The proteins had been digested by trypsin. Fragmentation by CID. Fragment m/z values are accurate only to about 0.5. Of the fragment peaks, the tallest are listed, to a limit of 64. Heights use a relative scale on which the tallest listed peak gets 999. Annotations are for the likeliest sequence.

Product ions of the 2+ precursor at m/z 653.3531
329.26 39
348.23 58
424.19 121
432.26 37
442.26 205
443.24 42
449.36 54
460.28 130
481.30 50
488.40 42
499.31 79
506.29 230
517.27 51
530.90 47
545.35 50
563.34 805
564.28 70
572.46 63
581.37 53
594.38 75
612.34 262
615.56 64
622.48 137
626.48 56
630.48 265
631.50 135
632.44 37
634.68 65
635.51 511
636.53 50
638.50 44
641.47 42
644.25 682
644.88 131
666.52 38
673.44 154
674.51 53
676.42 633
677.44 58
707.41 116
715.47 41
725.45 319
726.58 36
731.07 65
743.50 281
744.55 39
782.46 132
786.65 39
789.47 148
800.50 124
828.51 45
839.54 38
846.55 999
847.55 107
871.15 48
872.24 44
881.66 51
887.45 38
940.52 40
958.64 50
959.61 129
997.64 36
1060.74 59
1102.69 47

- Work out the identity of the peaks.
  348.23 = y4, 449.36 = y5 +T, 506.29 = y6 +G, 563.34 = y7 +G, 676.42 = y8 +L, 789.47 = y9 +I, 846.55 = y10 +G, 959.61 = y11 +L, 1060.74 = y12 +T, 530.90 = y12 2+, 581.37 = y13 2+ +T, 460.28 = b5, 517.27 = b6 +G, 630.48 = b7 +I, 743.50 = b8 +L, 800.50 = b9 +G, 958.64 = b11 +GT, 1102.69 = b13 +GS, 545.35 = y7-H2O, 828.51 = y10-H2O, 329.26 = b4-H2O, 442.26 = b5-H2O, 499.31 = b6-H2O, 612.34 = b7-H2O, 725.45 = b8-H2O, 782.46 = b9-H2O, 839.54 = b10-H2O, 940.52 = b11-H2O, 997.64 = b12-H2O, 715.47 = a8, 644.25 = p-H2O 2+, 443.24 = b5-H2O iso1, 564.28 = y7 iso1, 631.50 = b7 iso1, 677.44 = y8 iso1, 726.58 = b8-H2O iso1, 744.55 = b8 iso1, 847.55 = y10 iso1

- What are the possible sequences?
  SGTTLGILGGTGSGK [secure]

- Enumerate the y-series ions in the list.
  y4, y5, y6, y7, y8, y9, y10, y11, y12 and y13.

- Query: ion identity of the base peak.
  The annotation at m/z 846.55 is y10, which stands for the last 10 residues (GILGGTGSGK), charge 1+.

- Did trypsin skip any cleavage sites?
  There are none.

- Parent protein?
  ATP-binding cassette, subfamily B (SAMN02745229_04104, A0A1M6GK91, Butyrivibrio fibrisolvens), residues 419 to 433.